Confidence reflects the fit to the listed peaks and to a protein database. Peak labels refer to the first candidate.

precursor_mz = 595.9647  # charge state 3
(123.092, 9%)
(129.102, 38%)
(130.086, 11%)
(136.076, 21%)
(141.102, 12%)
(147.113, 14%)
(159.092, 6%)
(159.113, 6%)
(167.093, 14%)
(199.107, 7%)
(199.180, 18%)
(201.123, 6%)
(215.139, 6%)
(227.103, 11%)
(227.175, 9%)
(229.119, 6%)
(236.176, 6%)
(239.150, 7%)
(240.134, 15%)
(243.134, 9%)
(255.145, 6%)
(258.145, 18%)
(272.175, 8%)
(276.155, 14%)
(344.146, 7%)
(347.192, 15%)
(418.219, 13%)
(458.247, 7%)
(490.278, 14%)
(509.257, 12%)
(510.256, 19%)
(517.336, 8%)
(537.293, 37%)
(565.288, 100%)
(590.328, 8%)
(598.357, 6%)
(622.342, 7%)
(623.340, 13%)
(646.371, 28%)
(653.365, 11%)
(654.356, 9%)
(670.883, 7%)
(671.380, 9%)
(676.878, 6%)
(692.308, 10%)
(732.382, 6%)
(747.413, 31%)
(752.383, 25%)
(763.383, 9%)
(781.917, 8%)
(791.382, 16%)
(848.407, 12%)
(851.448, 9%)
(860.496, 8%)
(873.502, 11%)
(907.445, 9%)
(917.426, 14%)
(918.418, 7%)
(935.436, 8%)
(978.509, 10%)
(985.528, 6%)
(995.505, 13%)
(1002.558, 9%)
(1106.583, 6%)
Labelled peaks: 147.113 y1 +K | 276.155 y2 +E | 347.192 y3 +A | 510.256 y4 +Y | 623.340 y5 +L | 752.383 y6 +E | 851.448 y7 +V | 995.505 y9 +GS | 418.219 b3 +[Carbamidomethyl]-RFG | 565.288 b4 +F | 791.382 b6 +PE | 848.407 b7 +G | 935.436 b8 +S | 129.102 y1-H2O | 130.086 y1-NH3 | 258.145 y2-H2O | 917.426 b8-H2O | 918.418 b8-NH3 | 537.293 a4 | 763.383 a6 | 907.445 a8 | 199.107 PE-CO internal | 201.123 VE-CO internal | 215.139 EL-CO internal | 227.103 PE internal | 229.119 VE internal | 243.134 EL internal | 136.076 Imm-Y
Possible peptides:
1. [Carbamidomethyl]-RFGFPEGSVELYAEK [likely, 70%]
2. none of these [long shot, 30%]
Precursor neutral mass: 1784.872 Da

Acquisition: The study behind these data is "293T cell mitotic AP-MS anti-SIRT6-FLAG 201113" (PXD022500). This one is from Homo sapiens. Sample conditions: strain: HEK293T; material: cells; treatment: paclitaxel (mitotic arrest); time: mitosis; medium: DMEM with 10% fetal bovine serum; extract: anti-FLAG immunoprecipitation, in-gel digest. Cleavage enzyme: trypsin. The instrument in this experiment was Q Exactive HF; ions were fragmented by HCD.